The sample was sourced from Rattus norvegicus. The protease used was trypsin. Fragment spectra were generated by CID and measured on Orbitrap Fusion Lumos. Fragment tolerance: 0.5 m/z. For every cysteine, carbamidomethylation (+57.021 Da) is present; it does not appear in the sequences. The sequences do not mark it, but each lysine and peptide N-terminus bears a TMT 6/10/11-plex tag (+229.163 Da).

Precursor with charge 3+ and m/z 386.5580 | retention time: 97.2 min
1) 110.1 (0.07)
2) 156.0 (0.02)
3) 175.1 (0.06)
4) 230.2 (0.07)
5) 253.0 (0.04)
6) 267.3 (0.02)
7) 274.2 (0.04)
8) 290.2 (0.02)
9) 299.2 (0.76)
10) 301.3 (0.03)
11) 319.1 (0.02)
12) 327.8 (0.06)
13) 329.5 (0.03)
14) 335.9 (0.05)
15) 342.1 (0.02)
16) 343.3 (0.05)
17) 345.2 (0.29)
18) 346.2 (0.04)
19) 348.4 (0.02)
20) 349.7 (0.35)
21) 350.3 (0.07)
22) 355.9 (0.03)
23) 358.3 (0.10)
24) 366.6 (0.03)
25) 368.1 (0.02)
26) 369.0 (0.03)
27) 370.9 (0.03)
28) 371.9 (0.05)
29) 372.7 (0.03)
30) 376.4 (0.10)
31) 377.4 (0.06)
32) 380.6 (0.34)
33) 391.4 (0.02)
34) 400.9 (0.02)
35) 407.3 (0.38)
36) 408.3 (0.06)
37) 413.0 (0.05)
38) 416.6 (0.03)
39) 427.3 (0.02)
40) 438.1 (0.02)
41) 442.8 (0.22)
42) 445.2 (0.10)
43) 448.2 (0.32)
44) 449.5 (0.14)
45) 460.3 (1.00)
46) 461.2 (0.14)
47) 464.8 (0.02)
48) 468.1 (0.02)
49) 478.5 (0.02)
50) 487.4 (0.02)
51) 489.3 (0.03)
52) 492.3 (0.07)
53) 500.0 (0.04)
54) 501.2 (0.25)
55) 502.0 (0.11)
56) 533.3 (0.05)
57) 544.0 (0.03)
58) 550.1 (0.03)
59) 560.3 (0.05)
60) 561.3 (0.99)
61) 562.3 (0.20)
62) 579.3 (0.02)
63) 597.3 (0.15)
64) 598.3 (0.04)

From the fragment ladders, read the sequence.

Since the precursor at m/z 386.5580 has charge 3+, its neutral mass is 1156.652 Da.

Starting from water plus a proton (19.018), the y series reads from the C-terminus:
y1 175.1: +156.1 = R
y2 274.2: +99.1 = V
y3 345.2: +71.0 = A
y4 460.3: +115.1 = D
y5 597.3: +137.0 = H
What is left from the last y ion to MH+: 560.4 = an unread stretch

b series, N-terminal residue first, counted from a proton (1.007):
b2 448.2: +447.2 = maybe A + F, or A + M(+15.99), or M + S, after taking off the terminal +229.16; order not shown
b3 561.3: +113.1 = L/I

Sequence with mass gaps: [447.2 Da]LHDAVR. L = Leu or Ile.

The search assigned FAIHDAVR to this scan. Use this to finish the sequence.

The gap of 447.2 is [TMT6plex]-FA, calculated 447.268.
Calculated mass 1156.656 Da; observed 1156.652 Da.

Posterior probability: 0.99
What each peak is: {"H immonium": 110.1, "y(1)": 175.1, "y(2)": 274.2, "y(5)++": 299.2, "y(3)": 345.2, "b(4)++": 349.7, "precursor-H2O+++": 380.6, "b(5)++": 407.3, "b(6)++": 442.8, "b(2)": 448.2, "y(4)": 460.3, "y(4) isotope": 461.2, "a(3)": 533.3, "b(3)": 561.3, "b(3) isotope": 562.3, "y(5)": 597.3, "y(5) isotope": 598.3}